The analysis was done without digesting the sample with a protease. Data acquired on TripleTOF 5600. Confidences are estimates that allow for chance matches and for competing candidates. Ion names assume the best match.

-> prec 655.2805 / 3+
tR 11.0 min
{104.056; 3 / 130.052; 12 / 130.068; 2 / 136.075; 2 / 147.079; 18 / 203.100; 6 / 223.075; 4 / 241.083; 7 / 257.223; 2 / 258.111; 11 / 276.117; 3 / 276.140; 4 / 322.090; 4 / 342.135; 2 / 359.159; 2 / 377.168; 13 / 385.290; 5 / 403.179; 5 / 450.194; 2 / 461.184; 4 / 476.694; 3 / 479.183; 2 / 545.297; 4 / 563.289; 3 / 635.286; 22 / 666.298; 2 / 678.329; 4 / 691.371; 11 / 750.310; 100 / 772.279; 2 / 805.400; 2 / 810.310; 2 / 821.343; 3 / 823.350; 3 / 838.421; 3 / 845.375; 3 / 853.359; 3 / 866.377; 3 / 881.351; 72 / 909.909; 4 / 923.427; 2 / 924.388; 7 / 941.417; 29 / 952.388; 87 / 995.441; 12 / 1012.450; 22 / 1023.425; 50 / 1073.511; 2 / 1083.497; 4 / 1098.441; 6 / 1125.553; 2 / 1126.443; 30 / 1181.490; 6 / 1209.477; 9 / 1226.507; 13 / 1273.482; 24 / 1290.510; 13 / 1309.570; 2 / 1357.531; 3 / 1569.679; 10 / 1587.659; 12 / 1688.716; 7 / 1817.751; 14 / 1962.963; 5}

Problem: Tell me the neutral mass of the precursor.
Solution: 1962.820 Da; that is (m/z − 1.00728) times 3.

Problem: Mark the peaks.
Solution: y(1) (147.079), y(2) (276.117), y(3) (377.168), y(6) (691.371), y(8) (941.417), y(9) (1012.450), y(10) (1083.497), b(5) (635.286), b(6) (750.310), b(7) (881.351), b(8) (952.388), b(8)²⁺ (476.694), b(9) (1023.425), b(10) (1126.443), b(11) (1273.482), b(14) (1587.659), b(15) (1688.716), b(16) (1817.751), y(1)-NH3 (130.052), y(2)-H2O (258.111), y(3)-H2O (359.159), y(8)-NH3 (924.388), y(9)-NH3 (995.441), b(11)-CH4SO (1209.477), b(14)-H2O (1569.679), a(7) (853.359), a(10) (1098.441), int. M(+15.99)K (276.140), int. ACM(+15.99) (322.090), imm. M (104.056), imm. Y (136.075)

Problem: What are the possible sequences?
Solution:
1) AERYDDMAACM(+15.99)KSVTEQ (99%)

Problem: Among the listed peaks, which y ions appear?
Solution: y1, y2, y3, y6, y8, y9 and y10.

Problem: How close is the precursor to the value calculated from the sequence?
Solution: The calculated m/z comes out at 655.2780, for an error of +3.8 ppm.

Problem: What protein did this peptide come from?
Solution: 14-3-3 protein zeta/delta (YWHAZ, P63104), residues 16 to 32.

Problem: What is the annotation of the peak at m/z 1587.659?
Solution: The peak at m/z 1587.659 is assigned to b(14), which represents the first 14 residues (AERYDDMAACMKSV), charge 1+.